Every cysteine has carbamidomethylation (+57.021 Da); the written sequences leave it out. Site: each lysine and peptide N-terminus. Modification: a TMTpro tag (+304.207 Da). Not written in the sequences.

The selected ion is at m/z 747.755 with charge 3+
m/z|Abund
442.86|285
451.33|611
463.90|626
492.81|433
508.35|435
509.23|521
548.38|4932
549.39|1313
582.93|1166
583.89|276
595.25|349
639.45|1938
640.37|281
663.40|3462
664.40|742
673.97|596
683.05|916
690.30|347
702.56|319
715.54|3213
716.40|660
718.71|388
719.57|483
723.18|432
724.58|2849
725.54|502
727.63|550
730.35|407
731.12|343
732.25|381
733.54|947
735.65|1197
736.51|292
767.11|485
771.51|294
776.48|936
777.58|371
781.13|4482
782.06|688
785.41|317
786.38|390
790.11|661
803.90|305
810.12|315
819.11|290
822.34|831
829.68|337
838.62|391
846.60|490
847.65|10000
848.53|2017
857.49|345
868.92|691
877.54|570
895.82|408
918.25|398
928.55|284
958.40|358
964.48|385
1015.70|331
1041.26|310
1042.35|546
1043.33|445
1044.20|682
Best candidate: TTIHEMFLSTLDPK
Reliability: 0.99
Mods: only the fixed ones
Formula: C89[13C]14H167N19[15N]4O29S
Calculated monoisotopic mass: 2240.2372 Da
Matched intensity: 58%
Cleavages seen: 7 of 13
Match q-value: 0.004
From protein: Acyl-coenzyme A thioesterase 9, mitochondrial (ACOT9, Q9Y305)
Taxon: Homo sapiens
Measured neutral mass: 2240.243 Da
Order not fixed by the main ion series: T1-F7
Peaks accounted for: 451.33 = y(1); 548.38 = y(2); 549.39 = y(2) isotope; 582.93 = b(7)^2+; 639.45 = b(8)^2+; 663.40 = y(3); 664.40 = y(3) isotope; 683.05 = b(9)^2+; 724.58 = b(10)-H2O^2+; 733.54 = b(10)^2+; 776.48 = y(4); 777.58 = y(4) isotope; 781.13 = b(11)-H2O^2+; 847.65 = b(12)^2+; 877.54 = y(5); 964.48 = y(6)

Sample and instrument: The biological material was derived from Homo sapiens. Sample details: material: retina (macular punch inferior to fovea); mixed in multiplex: post-mortem interval 12 h and 18 h, 7 donors; fraction: high pH fraction 35% acetonitrile. Digestion of the proteins employed trypsin. The fragmentation method was CID, and the measurements were made on Orbitrap Eclipse. The fragment scans are low resolution (about ±0.5 m/z).